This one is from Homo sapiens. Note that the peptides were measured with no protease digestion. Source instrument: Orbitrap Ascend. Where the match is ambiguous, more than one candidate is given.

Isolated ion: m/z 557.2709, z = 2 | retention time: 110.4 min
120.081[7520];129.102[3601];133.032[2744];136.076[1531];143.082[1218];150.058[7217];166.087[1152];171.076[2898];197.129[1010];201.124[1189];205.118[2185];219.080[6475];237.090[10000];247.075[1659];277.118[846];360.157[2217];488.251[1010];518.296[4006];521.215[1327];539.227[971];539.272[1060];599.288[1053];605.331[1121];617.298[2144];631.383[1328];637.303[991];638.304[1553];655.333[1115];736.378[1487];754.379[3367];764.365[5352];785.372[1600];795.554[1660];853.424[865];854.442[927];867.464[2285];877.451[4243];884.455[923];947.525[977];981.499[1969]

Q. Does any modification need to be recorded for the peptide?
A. Negative.

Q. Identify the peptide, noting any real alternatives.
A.
1. DMIKEFISM	99%

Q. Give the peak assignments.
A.
mz,ion
120.081,F immonium
150.058,y1
201.124,internal-IS
219.080,a2
237.090,y2
247.075,b2
277.118,internal-EF
360.157,b3
488.251,b4
518.296,internal-IKEF
599.288,b5-H2O
617.298,b5
736.378,y6-H2O
754.379,y6
764.365,b6
867.464,y7
877.451,b7

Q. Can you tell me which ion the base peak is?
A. m/z 237.090 is labelled y2, which refers to the last 2 residues (SM), charge 1+.

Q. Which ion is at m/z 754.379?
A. What appears at m/z 754.379 is y6, namely the last 6 residues (KEFISM), charge 1+.

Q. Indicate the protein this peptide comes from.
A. Peroxisomal ATPase PEX1 (PEX1, O43933), residues 694 to 702.